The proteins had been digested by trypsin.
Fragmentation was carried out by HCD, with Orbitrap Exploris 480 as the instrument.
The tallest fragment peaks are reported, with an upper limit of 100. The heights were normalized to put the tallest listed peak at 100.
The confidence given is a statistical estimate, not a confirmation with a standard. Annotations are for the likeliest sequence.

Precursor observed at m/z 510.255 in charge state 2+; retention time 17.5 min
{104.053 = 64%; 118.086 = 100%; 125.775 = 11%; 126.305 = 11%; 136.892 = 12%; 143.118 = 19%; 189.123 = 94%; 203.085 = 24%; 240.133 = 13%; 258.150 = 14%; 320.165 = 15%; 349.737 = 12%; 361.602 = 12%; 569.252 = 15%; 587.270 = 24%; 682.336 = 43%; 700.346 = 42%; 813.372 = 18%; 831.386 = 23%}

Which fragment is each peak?
104.053 [M immonium]; 118.086 [y1]; 189.123 [y2]; 203.085 [internal MA]; 240.133 [b2-H2O]; 258.150 [b2]; 320.165 [y3]; 569.252 [b5-H2O]; 587.270 [b5]; 682.336 [b6-H2O]; 700.346 [b6]; 813.372 [b7-H2O]; 831.386 [b7]

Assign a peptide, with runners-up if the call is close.
EKEAEIMAV
Estimated confidence: 0.99